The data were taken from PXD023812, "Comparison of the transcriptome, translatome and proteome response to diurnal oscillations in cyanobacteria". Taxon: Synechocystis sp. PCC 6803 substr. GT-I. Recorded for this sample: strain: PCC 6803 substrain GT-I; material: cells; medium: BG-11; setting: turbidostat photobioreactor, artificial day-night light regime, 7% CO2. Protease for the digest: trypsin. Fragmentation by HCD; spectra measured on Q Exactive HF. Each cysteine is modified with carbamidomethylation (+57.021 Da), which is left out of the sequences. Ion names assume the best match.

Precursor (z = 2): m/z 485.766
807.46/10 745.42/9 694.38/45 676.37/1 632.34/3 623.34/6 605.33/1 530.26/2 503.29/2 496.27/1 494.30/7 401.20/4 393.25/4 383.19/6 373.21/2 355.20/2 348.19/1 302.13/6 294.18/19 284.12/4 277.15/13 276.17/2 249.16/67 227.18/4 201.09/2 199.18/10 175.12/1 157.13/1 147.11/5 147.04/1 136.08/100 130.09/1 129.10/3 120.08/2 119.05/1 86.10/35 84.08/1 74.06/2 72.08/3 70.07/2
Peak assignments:
y1 +K	147.11
y2 +F	294.18
y3 +V	393.25
y4 +T	494.30
y5 +E	623.34
y6 +A	694.38
y7 +L	807.46
b2 +YL	277.15
b3 +A	348.19
y1-H2O	129.10
y1-NH3	130.09
y2-H2O	276.17
y5-H2O	605.33
y6-H2O	676.37
a2	249.16
int AE	201.09
int AET-H2O	284.12
int AET	302.13
int AETV	401.20
V immonium	72.08
T immonium	74.06
K-NH3 immonium	84.08
L/I immonium	86.10
F immonium	120.08
Y immonium	136.08
Hits:
1) YLAETVFK	99%
Calculated mass: 969.5171 Da
Intensity explained: 87%
Organism: Synechocystis sp.